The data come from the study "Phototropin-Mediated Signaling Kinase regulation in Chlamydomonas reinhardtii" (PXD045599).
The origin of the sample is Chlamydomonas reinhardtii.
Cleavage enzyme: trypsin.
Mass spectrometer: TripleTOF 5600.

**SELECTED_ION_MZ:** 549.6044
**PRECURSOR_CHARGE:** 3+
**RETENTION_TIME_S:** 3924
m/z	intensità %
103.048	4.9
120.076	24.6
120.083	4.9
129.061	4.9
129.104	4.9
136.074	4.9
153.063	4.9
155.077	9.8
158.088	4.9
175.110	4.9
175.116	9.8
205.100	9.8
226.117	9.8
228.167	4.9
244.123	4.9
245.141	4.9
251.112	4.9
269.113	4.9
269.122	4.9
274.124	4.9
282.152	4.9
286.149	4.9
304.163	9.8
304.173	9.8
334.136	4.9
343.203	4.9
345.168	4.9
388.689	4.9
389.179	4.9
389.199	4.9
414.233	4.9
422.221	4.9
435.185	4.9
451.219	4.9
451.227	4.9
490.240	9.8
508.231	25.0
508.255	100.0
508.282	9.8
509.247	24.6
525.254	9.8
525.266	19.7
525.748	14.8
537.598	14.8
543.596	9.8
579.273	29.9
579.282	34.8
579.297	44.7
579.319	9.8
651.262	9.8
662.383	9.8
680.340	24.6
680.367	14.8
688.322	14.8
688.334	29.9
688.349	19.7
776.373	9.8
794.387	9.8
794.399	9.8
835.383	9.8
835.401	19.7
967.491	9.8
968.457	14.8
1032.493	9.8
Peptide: EAVKDYFNTAGFER
ID confidence: near certain, 99%
Modified residues: none; Chemical formula: C74H107N19O24; Precursor error: +10.8 ppm; Matched intensity: 44%; Backbone bonds with an ion: 7 of 13; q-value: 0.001; Taxon: Chlamydomonas reinhardtii
Peak identities:
508.255  y4
579.282  y5
688.334  b6-H2O
680.340  y6
525.266  b5-H2O
835.401  b7-H2O
525.748  b9-H2O(2+)
175.116  y1
226.117  y3(2+)
304.163  y2
490.240  y4-H2O
543.596  precursor-H2O(3+)
776.373  y7-H2O
794.387  y7
120.083  imm F
136.074  imm Y
286.149  y2-H2O
388.689  y7-H2O(2+)
389.179  y7-NH3(2+)
414.233  int. AVKD
451.227  y3